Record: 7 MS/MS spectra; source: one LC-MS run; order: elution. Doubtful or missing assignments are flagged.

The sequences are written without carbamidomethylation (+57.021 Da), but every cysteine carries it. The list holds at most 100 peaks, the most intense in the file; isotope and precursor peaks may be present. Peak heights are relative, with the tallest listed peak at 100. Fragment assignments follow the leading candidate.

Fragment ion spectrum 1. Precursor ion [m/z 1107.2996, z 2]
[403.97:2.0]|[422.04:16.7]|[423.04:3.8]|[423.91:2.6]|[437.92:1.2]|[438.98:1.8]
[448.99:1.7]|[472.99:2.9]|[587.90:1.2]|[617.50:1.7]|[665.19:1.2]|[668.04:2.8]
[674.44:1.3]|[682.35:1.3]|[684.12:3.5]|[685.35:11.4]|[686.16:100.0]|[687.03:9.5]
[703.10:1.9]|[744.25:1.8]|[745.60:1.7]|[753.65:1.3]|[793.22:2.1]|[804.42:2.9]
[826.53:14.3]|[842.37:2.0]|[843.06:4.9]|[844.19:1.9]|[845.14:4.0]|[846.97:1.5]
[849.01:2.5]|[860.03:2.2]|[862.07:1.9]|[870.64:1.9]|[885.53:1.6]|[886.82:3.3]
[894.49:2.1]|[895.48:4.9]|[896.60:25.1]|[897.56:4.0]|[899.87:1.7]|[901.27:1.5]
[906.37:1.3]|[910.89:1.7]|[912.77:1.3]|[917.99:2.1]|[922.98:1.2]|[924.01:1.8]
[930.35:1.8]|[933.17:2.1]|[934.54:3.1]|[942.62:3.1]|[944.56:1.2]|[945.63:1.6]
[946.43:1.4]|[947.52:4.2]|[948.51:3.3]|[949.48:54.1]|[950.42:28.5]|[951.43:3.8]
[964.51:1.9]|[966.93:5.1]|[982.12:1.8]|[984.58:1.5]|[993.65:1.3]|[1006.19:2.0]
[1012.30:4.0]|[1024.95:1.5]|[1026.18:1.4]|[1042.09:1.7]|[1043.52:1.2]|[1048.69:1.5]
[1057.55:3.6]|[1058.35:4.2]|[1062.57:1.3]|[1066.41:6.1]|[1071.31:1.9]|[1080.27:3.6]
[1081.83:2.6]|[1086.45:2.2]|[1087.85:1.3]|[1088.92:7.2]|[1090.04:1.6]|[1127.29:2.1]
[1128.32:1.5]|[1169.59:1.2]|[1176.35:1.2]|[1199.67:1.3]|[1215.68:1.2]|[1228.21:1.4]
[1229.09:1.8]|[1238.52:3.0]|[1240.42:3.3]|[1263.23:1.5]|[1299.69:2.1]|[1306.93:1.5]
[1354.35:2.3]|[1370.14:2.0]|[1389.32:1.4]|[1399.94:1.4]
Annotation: no ion series assigned
Top hit: unknown

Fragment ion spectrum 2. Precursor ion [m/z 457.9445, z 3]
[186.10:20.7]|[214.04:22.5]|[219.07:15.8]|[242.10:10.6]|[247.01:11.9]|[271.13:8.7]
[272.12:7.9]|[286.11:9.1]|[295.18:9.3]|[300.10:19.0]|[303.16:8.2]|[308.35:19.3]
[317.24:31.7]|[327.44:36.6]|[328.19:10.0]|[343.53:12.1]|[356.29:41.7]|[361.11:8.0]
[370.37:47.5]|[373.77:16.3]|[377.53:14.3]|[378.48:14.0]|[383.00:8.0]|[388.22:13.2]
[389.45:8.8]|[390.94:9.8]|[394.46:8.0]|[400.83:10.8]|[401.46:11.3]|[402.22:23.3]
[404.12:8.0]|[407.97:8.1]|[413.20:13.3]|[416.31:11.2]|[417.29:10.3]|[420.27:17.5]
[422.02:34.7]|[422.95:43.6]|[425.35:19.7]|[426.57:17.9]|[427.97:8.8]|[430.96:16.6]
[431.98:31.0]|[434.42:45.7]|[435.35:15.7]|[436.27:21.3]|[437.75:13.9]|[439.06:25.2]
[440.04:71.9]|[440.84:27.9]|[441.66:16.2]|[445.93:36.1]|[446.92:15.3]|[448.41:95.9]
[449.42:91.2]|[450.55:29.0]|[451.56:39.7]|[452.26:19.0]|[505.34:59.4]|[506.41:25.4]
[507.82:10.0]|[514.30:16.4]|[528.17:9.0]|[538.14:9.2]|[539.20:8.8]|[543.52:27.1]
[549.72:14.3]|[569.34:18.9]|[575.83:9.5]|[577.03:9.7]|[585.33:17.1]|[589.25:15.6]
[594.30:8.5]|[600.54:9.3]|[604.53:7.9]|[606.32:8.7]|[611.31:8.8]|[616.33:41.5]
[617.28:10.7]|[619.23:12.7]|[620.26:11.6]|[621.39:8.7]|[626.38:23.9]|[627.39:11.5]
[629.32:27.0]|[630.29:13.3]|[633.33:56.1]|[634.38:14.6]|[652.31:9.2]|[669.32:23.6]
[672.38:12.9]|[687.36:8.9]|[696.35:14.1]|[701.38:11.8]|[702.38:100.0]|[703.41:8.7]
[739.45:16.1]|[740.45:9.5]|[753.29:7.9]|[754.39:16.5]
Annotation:
- 448.41: y4
- 505.34: y5 +G
- 633.33: y6 +Q
- 317.24: y6²⁺
- 373.77: y7²⁺ +I
- 402.22: y8²⁺ +G
- 569.34: b5
- 626.38: b6 +G
- 739.45: b7 +I
- 370.37: b7²⁺
- 434.42: b8²⁺ +Q
- 361.11: b7-H2O²⁺
- 604.53: b12-H2O²⁺
- 242.10: b2 or y2-H2O
- 506.41: y5 M+1
- 627.39: b6 M+1
- 634.38: y6 M+1
- 740.45: b7 M+1
Top hit: LKDVLGIQGTSLK
Probability: 0.80

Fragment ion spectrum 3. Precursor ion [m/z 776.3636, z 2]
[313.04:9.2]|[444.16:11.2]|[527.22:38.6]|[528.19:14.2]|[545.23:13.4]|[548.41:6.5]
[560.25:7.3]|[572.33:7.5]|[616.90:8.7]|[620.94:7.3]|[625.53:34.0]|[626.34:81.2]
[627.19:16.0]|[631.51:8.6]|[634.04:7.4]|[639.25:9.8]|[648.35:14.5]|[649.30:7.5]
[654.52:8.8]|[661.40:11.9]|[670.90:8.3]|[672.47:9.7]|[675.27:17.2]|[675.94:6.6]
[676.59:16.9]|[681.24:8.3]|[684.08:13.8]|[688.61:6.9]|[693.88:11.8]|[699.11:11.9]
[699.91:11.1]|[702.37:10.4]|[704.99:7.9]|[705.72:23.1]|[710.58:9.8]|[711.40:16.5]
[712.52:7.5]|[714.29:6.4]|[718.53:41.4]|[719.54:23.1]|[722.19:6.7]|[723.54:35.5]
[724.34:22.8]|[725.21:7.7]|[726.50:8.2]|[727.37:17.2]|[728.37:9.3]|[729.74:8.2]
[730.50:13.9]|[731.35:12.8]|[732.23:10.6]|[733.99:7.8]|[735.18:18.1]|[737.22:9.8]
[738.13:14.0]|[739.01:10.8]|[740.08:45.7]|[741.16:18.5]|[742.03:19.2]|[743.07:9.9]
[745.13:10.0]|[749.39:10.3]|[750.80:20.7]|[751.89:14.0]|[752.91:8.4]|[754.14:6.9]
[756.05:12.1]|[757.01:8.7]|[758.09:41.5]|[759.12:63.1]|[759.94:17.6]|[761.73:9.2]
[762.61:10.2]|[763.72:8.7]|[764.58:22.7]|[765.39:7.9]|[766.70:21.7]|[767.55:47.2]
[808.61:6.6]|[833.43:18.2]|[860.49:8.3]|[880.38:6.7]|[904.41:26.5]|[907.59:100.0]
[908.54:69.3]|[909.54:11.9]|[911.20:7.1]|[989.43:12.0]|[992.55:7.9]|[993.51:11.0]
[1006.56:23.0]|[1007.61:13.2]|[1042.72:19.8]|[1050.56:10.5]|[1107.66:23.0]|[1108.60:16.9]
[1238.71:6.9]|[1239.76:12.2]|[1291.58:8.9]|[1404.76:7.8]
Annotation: no ion series assigned
Top hit: unassigned

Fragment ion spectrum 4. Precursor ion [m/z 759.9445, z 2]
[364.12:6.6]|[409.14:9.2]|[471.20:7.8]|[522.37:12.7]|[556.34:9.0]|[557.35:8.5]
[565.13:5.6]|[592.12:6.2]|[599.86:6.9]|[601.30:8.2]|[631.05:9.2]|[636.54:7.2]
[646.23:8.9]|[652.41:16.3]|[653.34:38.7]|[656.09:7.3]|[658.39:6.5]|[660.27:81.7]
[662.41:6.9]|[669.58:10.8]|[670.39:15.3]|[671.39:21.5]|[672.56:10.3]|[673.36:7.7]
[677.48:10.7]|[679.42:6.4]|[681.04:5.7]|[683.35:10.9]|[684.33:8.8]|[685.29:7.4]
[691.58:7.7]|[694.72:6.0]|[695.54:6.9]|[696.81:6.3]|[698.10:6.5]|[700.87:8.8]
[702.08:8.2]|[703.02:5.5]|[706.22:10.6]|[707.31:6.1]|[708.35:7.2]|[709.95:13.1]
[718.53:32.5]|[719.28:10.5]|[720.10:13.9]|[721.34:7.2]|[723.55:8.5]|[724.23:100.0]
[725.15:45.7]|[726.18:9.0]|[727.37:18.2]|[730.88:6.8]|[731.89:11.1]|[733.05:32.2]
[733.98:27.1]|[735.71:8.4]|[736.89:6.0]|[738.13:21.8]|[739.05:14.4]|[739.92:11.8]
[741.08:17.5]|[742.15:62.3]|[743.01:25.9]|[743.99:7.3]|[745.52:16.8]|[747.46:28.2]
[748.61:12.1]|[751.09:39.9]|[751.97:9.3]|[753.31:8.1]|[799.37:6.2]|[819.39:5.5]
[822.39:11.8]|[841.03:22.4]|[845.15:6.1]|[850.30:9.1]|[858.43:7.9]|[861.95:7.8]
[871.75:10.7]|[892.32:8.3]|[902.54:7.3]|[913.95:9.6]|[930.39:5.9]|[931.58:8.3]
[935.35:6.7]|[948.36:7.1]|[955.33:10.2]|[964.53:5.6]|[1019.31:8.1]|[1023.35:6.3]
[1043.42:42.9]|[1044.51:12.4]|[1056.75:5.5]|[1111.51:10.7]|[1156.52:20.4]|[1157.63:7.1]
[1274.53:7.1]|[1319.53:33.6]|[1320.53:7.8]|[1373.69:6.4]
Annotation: no ion series assigned
Top hit: no peptide assigned

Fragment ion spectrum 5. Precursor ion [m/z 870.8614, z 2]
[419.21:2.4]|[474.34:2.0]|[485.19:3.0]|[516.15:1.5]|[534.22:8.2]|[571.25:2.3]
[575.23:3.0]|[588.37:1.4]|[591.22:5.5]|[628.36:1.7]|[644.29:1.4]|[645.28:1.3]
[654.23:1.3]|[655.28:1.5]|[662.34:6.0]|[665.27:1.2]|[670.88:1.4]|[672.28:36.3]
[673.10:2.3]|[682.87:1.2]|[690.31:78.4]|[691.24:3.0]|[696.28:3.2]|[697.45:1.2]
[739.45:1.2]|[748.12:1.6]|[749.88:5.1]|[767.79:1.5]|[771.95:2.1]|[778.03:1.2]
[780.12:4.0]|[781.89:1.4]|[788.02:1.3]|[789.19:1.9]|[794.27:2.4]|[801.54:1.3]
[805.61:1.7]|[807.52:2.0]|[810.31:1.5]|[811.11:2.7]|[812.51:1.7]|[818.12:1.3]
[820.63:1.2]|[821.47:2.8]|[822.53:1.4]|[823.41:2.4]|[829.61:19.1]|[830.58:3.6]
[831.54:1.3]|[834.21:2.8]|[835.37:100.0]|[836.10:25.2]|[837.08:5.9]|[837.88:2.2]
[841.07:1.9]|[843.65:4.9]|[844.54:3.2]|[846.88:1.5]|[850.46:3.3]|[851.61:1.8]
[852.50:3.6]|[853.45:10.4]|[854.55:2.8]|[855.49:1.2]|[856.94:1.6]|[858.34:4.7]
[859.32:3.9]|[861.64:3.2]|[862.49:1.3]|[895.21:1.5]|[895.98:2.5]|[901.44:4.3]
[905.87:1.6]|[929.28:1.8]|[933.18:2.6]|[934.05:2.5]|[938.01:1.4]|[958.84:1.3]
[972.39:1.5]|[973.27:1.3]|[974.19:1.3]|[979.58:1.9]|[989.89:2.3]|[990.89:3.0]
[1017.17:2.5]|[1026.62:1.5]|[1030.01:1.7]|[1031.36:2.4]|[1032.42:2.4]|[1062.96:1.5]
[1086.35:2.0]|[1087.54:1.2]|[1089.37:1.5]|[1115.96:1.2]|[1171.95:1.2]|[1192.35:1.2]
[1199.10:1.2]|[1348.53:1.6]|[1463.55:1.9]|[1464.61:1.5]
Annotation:
- 696.28: y5
- 697.45: y5 M+1
Top hit: NYDDFNEFFWSEK
Probability: 0.90

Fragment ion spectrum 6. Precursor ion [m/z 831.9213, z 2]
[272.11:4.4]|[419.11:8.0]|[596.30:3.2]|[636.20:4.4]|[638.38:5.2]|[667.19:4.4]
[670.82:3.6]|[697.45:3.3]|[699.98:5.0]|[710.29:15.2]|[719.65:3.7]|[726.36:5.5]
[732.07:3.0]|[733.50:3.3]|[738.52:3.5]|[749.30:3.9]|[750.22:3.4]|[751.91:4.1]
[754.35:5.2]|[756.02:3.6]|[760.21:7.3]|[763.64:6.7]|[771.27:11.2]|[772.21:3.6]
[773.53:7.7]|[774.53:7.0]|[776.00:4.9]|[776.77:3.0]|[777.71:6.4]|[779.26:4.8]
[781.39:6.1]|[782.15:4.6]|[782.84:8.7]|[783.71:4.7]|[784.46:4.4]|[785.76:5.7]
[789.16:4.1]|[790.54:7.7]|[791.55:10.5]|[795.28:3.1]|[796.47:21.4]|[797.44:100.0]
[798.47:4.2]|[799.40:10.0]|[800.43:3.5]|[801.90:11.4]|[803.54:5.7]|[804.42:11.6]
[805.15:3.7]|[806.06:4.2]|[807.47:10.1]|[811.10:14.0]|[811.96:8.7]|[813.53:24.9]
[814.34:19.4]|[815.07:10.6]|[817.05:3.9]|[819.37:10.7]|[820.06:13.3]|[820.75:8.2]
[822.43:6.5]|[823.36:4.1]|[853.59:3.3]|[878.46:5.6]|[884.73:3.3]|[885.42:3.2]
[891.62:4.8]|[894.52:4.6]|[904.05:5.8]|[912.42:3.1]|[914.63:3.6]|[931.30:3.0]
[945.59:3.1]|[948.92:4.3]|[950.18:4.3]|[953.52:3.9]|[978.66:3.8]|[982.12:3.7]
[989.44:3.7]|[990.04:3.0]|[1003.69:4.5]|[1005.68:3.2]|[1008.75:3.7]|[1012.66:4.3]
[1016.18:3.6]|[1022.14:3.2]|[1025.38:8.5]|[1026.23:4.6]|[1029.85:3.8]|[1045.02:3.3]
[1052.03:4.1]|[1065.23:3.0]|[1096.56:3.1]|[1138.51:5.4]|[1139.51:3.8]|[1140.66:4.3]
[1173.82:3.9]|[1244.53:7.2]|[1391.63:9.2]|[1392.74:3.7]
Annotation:
- 272.11: y2 +PR
- 419.11: y3 +F
- 710.29: y5 +CM
- 781.39: y6 +A
- 1025.38: y8 +DE
- 1138.51: y9 +L
- 638.38: b7
- 953.52: b10 +DEA
- 1244.53: b12 +CM
- 1391.63: b13 +F
- 1026.23: y8 M+1
- 1139.51: y9 M+1
- 1392.74: b13 M+1
Top hit: GGLIALLDEACMFPR
Probability: 0.45
Other possibilities: GGIIALLDEACMFPR (prob. 0.05)
Leucine and isoleucine cannot be told apart here.

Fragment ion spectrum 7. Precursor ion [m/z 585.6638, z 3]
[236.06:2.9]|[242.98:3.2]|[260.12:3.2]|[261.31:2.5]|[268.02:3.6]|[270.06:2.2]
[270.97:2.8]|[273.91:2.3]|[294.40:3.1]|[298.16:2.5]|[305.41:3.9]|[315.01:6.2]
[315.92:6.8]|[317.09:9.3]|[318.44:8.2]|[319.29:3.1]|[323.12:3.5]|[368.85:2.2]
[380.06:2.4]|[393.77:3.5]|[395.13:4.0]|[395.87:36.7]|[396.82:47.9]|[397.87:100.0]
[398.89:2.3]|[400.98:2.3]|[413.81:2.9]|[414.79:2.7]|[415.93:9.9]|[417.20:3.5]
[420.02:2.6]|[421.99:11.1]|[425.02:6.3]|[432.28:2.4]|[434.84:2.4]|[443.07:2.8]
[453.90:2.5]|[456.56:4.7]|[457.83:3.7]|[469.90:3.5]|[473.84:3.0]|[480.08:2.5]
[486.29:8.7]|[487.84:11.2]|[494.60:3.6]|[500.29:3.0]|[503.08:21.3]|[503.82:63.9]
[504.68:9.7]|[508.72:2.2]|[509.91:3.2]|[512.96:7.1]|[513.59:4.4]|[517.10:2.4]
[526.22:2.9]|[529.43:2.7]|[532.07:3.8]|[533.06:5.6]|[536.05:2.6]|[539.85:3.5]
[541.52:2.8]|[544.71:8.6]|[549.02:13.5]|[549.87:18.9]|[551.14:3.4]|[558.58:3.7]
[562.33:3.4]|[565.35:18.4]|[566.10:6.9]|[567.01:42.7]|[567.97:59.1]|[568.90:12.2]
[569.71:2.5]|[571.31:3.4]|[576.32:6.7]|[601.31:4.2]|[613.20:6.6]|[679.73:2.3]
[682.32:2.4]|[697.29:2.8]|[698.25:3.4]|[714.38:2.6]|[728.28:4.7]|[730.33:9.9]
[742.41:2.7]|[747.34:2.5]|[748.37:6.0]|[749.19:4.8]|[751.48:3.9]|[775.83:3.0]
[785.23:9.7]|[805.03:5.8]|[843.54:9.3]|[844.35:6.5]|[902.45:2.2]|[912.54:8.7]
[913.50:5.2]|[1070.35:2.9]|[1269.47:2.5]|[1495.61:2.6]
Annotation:
- 260.12: y2 +LK
- 486.29: y4 +LL
- 601.31: y5 +D
- 730.33: y6 +E
- 843.54: y7 +I
- 785.23: y14²⁺
- 500.29: b5
- 613.20: b6 +I
- 742.41: b7 +E
- 912.54: b9 +AV
- 1269.47: b12 +IED
- 844.35: y7 M+1
- 913.50: b9 M+1
Top hit: DADVVIEAVIEDLLLK
Probability: 0.90

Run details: Proteins were cut into peptides with trypsin. The spectra were recorded with CID fragmentation. Fragment masses are of low resolution, good to about 0.5 m/z.